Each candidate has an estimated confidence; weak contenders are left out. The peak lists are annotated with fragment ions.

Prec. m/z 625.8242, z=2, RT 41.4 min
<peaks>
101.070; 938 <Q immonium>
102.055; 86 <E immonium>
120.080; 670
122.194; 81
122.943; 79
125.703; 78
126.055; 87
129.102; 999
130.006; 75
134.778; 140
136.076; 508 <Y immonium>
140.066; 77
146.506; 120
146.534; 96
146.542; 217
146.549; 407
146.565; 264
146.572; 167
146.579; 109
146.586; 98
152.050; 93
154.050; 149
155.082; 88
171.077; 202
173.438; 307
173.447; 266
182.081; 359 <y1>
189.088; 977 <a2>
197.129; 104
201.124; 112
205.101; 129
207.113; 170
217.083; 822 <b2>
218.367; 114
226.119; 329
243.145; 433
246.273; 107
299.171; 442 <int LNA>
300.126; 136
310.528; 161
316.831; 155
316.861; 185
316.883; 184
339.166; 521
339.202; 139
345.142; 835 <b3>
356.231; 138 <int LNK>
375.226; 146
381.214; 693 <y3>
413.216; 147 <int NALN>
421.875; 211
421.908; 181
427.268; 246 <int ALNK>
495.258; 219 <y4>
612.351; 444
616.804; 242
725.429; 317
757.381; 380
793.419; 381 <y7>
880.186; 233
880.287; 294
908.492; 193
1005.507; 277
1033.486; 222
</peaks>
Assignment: SEQLNALNKAY
Conf.: 99%
PTMs: none; Formula: C54H87N15O19; Calculated monoisotopic mass: 1249.6303 Da; Mass error: +2.9 ppm; Intensity explained: 38%; From protein: Microtubule-actin cross-linking factor 1, isoforms 1/2/3/4/5 (MACF1, Q9UPN3); Measured neutral mass: 1249.634 Da; Stretches of unproven order: S1-E2, N5-L7, K9-A10

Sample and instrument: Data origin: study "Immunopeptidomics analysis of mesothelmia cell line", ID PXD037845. The specimen is from Homo sapiens. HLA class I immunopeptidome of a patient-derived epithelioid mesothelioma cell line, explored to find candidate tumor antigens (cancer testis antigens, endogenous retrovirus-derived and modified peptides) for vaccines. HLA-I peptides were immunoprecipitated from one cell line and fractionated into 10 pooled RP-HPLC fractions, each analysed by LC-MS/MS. The peptides under study were measured in the absence of a protease digestion step. Spectra from Orbitrap Fusion.